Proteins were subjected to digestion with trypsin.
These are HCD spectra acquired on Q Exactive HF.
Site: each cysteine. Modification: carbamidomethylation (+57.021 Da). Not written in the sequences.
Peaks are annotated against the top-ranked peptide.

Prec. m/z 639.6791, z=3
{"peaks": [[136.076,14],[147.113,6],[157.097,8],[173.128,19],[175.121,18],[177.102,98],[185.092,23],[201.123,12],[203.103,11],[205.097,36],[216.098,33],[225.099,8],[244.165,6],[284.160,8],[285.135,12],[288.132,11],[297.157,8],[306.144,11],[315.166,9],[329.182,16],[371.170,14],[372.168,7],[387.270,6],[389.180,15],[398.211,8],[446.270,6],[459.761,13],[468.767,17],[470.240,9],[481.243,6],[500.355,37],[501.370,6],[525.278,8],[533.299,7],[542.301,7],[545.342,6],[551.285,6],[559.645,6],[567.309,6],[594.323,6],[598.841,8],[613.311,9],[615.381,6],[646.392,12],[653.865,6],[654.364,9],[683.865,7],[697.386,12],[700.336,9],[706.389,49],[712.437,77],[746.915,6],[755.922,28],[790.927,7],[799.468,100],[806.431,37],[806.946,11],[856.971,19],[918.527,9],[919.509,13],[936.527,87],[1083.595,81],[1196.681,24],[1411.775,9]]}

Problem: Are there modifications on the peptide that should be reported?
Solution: Negative.

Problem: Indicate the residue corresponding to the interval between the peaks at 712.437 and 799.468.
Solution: Difference 87.031, in line with serine (S) (residue mass 87.032).

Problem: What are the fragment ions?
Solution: 175.121 -> y1, 387.270 -> y3, 500.355 -> y4, 615.381 -> y5, 712.437 -> y6, 799.468 -> y7, 936.527 -> y8, 468.767 -> y8^2, 1083.595 -> y9, 542.301 -> y9^2, 1196.681 -> y10, 598.841 -> y10^2, 1411.775 -> y12, 706.389 -> y12^2, 755.922 -> y13^2, 856.971 -> y15^2, 205.097 -> b2, 306.144 -> b3, 459.761 -> y8-18^2, 533.299 -> y9-18^2, 653.865 -> y11-18^2, 654.364 -> y11-17^2, 697.386 -> y12-18^2, 746.915 -> y13-18^2, 288.132 -> b3-18, 389.180 -> b4-18, 700.336 -> b13-18^2, 177.102 -> a2, 157.097 -> internal-SP-28, 185.092 -> internal-SP, 203.103 -> internal-TT, 216.098 -> internal-SQ, 225.099 -> internal-HS, 285.135 -> internal-FH, 297.157 -> internal-VSQ-18, 315.166 -> internal-VSQ, 329.182 -> internal-SQI, 372.168 -> internal-FHS

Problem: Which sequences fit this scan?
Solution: GFTTVSQIFHSPDLVIR
Estimated confidence: 0.99
Looks chimeric with: SLHTLFGDKLCTVASLR, charge 3, m/z 640.01; its peaks: 201.123 -> b2, 446.270 -> y4, 545.342 -> y5, 646.392 -> y6, 919.509 -> y8